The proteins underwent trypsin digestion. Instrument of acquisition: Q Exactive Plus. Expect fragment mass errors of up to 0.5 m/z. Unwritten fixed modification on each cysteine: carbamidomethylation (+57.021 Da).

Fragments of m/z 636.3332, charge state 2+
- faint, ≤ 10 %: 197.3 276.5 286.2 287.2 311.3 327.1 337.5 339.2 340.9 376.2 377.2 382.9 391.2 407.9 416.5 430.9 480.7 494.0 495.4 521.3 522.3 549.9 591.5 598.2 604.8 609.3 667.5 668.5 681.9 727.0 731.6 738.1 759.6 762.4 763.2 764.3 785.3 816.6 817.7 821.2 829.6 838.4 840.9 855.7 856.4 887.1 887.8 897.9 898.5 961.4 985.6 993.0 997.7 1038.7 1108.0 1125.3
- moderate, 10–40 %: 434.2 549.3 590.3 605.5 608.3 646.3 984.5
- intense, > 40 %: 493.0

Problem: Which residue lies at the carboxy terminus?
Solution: Arginine, R.

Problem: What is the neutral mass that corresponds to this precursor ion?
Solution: The m/z less the proton mass (1.00728), all multiplied by 2, is 1270.652 Da.

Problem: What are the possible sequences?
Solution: SSLPAGIPDGTTR
Certainty: 0.99

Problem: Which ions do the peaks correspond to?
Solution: y3 (377.2), y4 (434.2), y5 (549.3), y6 (646.3), y8 (816.6), y10 (984.5), y10++ (493.0), b9 (838.4), b7-H2O (608.3), b7-H2O isotope (609.3), y8 isotope (817.7), y10 isotope (985.6)